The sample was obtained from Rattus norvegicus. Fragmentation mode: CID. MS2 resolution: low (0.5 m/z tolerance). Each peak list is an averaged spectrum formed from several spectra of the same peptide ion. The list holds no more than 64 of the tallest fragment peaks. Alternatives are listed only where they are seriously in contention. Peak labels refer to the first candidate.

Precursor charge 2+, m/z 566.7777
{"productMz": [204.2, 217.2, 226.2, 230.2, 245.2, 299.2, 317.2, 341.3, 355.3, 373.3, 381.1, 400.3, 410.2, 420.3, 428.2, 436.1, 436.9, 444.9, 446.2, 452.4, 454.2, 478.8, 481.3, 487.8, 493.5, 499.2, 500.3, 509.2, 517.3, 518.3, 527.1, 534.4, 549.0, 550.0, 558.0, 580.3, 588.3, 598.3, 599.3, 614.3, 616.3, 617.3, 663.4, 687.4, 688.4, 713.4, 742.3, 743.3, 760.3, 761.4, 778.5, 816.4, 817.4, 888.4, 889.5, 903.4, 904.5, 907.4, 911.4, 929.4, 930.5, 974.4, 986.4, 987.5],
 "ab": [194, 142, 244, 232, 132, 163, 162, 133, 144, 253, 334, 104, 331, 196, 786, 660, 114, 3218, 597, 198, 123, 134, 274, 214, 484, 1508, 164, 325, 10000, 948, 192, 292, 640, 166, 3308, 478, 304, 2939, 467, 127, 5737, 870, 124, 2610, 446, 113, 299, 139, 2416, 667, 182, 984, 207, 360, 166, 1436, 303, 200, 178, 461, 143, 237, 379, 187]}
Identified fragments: 517.3 -> y5 | 616.3 -> y6 +V | 687.4 -> y7 +A | 816.4 -> y8 +E | 903.4 -> y9 +S | 974.4 -> y10 +A | 487.8 -> y10²⁺ | 230.2 -> b3 +TGA | 446.2 -> b5 +SE | 929.4 -> b10 | 986.4 -> b11 +G | 428.2 -> b5-H2O | 588.3 -> a7 | 499.2 -> b6-H2O or y5-H2O | 598.3 -> b7-H2O or y6-H2O | 558.0 -> precursor-H2O²⁺ | 518.3 -> y5 M+1 | 617.3 -> y6 M+1 | 688.4 -> y7 M+1 | 817.4 -> y8 M+1 | 904.5 -> y9 M+1 | 930.5 -> b10 M+1 | 987.5 -> b11 M+1
Hits:
#1 TGASEAVPSEGK (near certain, 99%)
Formula: C46H77N13O20
Monoisotopic mass: 1131.5408 Da
Intensity explained: 69%
Backbone bonds with an ion: 8 of 11
Protein match: Chromogranin-A (Chga, P10354)
Protein's organism: Rattus norvegicus
Order not fixed by the main ion series: T1-G2, P8-E10